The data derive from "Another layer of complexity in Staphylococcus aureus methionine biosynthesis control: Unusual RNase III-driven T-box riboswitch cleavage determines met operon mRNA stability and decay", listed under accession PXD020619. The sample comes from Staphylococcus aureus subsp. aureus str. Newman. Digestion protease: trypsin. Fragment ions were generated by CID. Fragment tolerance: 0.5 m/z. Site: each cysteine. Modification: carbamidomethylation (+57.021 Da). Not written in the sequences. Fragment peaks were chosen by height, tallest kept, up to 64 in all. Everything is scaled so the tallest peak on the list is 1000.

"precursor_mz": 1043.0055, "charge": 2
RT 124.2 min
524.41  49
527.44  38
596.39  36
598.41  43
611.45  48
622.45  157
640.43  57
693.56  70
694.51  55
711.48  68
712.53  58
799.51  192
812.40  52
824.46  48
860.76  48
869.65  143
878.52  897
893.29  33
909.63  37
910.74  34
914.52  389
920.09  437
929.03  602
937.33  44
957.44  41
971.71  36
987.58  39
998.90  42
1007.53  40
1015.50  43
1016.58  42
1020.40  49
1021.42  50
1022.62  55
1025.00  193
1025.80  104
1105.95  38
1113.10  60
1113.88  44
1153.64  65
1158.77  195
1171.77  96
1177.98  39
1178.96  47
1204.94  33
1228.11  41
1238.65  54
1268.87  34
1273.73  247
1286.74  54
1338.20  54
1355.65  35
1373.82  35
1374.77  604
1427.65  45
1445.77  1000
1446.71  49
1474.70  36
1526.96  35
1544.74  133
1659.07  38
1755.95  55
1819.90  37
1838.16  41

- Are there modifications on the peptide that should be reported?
  The answer is no.

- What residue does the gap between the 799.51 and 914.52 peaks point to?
  Gap of 115.01 observed, consistent with residue mass 115.03 for aspartate (D).

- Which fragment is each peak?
  611.45 (y5), 712.53 (y6 +T), 799.51 (y7 +S), 914.52 (y8 +D), 1158.77 (y10 +LM), 1273.73 (y11 +D), 1374.77 (y12 +T), 1445.77 (y13 +A), 1755.95 (y16 +PNV), 878.52 (y16(2+)), 929.03 (y17(2+) +T), 640.43 (b6), 711.48 (b7 +A), 812.40 (b8 +T), 1171.77 (b11 +DLM), 1286.74 (b12 +D), 1373.82 (b13 +S), 1474.70 (b14 +T), 1526.96 (y14-H2O), 869.65 (y16-H2O(2+)), 920.09 (y17-H2O(2+)), 622.45 (b6-H2O), 693.56 (b7-H2O), 909.63 (b9-H2O), 1022.62 (b10-H2O), 1153.64 (b11-H2O), 1355.65 (b13-H2O), 1819.90 (b17-H2O), 1544.74 (b15-NH3 or y14), 1446.71 (y13 isotope)

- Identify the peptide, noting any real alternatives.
  IDTPNVATDLMDSTSYITK 99%

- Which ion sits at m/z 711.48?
  The peak at m/z 711.48 is the ion b7, which here means the first 7 residues (IDTPNVA), charge 1+.

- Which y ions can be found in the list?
  y5, y6, y7, y8, y10, y11, y12, y13, y16 and y17.